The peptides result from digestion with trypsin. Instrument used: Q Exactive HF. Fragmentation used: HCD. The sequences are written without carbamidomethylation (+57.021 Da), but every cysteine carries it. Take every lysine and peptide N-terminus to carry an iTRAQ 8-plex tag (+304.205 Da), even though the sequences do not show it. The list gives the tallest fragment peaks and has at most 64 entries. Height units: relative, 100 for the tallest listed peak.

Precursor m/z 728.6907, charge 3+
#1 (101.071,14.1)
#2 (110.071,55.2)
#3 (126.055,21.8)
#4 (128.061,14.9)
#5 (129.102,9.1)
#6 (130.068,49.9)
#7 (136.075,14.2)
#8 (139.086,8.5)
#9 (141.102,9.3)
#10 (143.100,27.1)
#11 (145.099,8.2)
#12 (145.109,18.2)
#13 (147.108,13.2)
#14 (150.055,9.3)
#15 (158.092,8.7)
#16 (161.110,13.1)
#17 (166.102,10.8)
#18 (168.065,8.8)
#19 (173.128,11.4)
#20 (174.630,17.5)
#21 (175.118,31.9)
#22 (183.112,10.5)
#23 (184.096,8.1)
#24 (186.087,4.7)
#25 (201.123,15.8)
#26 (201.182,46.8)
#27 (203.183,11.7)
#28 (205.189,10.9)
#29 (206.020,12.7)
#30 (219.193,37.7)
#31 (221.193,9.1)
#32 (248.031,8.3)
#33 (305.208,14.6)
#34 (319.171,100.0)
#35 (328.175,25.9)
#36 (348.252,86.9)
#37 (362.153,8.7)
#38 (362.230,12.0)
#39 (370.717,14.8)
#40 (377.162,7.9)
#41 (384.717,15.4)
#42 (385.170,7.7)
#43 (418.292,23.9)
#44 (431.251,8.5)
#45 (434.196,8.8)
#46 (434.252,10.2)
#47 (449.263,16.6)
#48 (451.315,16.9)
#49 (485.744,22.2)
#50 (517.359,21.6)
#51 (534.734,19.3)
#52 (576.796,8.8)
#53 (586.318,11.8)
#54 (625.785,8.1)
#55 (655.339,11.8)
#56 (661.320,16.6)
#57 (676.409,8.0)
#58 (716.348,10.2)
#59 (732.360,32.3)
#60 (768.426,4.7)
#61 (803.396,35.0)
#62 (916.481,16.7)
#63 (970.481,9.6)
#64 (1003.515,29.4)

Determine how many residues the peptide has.
18 amino acid residues.

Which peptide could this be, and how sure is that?
GSHS(ph)ISDLSLAANLDGSR
How sure: very high

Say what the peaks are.
319.171 is y3; 110.071 is Imm-H; 803.396 is y8; 732.360 is y7; 175.118 is y1; 1003.515 is y10; 328.175 is b4-H3PO4 2+; 485.744 is b7-H3PO4 2+; 534.734 is b7 2+; 916.481 is y9; 661.320 is y6; 449.263 is b2; 201.123 is internal IS; 384.717 is b5-H3PO4 2+; 305.208 is cleaved tag; 362.230 is b1; 655.339 is b4-H3PO4; 586.318 is b3; 173.128 is internal IS-CO; 183.112 is internal IS-H2O; 970.481 is b7-H3PO4; 434.196 is y4; 158.092 is y1-NH3; 431.251 is b2-H2O; 625.785 is b9-H2O 2+; 377.162 is b4 2+; 186.087 is internal AN; 768.426 is b5-H3PO4

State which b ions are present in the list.
b1, b2, b3, b4 and b7.

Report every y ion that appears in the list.
y1, y3, y4, y6, y7, y8, y9 and y10.

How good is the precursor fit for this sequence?
The computed m/z is 728.6915; the error is therefore -1.1 ppm.